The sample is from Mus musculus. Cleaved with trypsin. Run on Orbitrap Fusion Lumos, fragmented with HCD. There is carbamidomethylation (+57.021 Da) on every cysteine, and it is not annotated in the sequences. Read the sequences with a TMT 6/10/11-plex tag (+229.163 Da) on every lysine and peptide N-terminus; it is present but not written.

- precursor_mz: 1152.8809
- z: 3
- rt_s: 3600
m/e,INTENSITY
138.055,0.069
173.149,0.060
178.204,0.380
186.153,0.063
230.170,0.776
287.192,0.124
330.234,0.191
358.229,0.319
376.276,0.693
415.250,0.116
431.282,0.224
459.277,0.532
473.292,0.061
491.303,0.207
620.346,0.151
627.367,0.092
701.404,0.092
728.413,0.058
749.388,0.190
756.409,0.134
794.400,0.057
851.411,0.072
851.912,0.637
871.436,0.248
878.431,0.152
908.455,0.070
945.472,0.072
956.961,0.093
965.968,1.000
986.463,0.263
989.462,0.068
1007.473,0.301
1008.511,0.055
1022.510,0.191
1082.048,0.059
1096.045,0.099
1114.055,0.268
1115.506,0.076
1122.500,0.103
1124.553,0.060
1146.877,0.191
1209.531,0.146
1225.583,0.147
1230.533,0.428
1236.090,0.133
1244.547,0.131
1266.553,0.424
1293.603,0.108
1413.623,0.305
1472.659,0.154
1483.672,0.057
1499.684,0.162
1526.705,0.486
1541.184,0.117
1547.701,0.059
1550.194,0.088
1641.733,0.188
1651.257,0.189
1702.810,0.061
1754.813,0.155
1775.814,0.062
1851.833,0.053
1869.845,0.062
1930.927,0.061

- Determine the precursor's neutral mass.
  Using (m/z − 1.00728) × 3, the mass is 3455.621 Da.

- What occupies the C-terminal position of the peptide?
  Lysine, symbol K.

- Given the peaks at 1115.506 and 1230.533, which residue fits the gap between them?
  The residue matching the gap of 115.027 is aspartate (D), residue mass 115.027.

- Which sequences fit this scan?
  GATPAEDDEDKDIDLFGSDEEEEDK - 99%

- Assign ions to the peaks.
  376.276 [y1]; 491.303 [y2]; 620.346 [y3]; 749.388 [y4]; 878.431 [y5]; 1007.473 [y6]; 1122.500 [y7]; 1209.531 [y8]; 1266.553 [y9]; 1413.623 [y10]; 1526.705 [y11]; 1641.733 [y12]; 1754.813 [y13]; 1869.845 [y14]; 1114.055 [y15^2]; 1236.090 [y17^2]; 1293.603 [y18^2]; 1499.684 [y22^2]; 1550.194 [y23^2]; 287.192 [b1]; 358.229 [b2]; 459.277 [b3]; 627.367 [b5]; 756.409 [b6]; 871.436 [b7]; 986.463 [b8]; 1115.506 [b9]; 1230.533 [b10]; 794.400 [b11^2]; 1702.810 [b12]; 851.912 [b12^2]; 908.455 [b13^2]; 1930.927 [b14]; 965.968 [b14^2]; 1022.510 [b15^2]; 1096.045 [b16^2]; 1124.553 [b17^2]; 1225.583 [b19^2]; 1483.672 [b23^2]; 1541.184 [b24^2]; 473.292 [y2-H2O]; 989.462 [y6-H2O]; 1851.833 [y14-H2O]; 956.961 [b14-H2O^2]; 330.234 [a2]; 431.282 [a3]; 728.413 [a6]; 1146.877 [precursor-H2O^3]; 701.404 [internal DKDI]; 230.170 [whole tag]